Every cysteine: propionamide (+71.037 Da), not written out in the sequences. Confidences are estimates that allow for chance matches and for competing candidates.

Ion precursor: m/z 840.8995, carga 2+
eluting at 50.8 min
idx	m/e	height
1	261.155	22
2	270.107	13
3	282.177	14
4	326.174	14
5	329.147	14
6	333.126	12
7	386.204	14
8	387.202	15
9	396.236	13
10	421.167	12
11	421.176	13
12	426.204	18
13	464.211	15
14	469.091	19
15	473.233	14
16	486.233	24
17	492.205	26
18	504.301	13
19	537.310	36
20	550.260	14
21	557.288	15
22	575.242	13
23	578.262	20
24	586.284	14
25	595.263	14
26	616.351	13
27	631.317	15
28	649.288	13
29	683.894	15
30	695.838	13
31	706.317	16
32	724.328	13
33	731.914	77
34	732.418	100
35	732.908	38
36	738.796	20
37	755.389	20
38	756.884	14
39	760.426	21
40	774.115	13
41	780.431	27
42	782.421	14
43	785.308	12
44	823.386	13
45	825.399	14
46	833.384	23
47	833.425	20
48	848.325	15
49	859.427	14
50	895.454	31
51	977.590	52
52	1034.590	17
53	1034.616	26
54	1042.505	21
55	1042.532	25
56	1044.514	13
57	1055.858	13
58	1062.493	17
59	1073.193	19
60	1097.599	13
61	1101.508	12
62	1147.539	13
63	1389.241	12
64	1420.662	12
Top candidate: YQEAFFDKDYINK [99%]
Mods: none
Intensity explained: 16%
Bond coverage: 7 of 12
Protein match: Dedicator of cytokinesis protein 3 (DOCK3, Q8IZD9)
Precursor neutral mass: 1679.784 Da
Order not shown by the fragments: Y1-E3, K8-D9, Y10-I11, N12-K13
Assignments: 261.155 is y2; 421.176 is b3; 492.205 is b4; 537.310 is y4; 586.284 is y9-H2O 2+; 780.431 is y6; 895.454 is y7; 1042.532 is y8; 1420.662 is b11

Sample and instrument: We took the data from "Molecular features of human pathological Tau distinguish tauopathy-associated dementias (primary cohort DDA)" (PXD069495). Sample from Homo sapiens. Sample conditions: material: cerebral cortex; clinical group: chronic traumatic encephalopathy; extract: sarkosyl-insoluble fraction. Protease used: trypsin. MS/MS acquired on timsTOF Pro.